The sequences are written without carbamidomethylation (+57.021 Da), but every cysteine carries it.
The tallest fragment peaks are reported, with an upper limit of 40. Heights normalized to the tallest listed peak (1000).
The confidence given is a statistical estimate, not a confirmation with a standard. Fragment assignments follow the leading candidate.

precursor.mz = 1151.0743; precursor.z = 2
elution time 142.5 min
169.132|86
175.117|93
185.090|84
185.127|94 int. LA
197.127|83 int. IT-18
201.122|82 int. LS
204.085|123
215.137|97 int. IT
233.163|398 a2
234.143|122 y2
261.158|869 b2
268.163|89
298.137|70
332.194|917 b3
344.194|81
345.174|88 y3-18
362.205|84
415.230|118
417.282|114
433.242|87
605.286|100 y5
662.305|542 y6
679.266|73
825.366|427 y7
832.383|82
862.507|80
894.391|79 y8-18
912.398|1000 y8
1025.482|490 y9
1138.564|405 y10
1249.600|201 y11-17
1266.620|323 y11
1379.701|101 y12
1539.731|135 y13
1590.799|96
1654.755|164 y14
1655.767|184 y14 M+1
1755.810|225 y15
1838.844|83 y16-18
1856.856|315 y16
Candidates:
* FLAITTDCLQLLSYGNQESK - 99%
PTMs: only the fixed ones
Calculated monoisotopic mass: 2300.1358 Da
Mass error: -0.8 ppm
Bond coverage: 15 of 19
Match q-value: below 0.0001
Taxon: Sparus aurata
Observed mass: 2300.134 Da
Residues the ladder does not order: F1-L2, N16-E18, S19-K20

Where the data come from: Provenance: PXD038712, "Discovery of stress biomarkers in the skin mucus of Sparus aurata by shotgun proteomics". The sample was prepared from Sparus aurata. The sample: material: skin mucus; treatment: repeated net-handling. Protease: trypsin. Acquisition instrument: Q Exactive.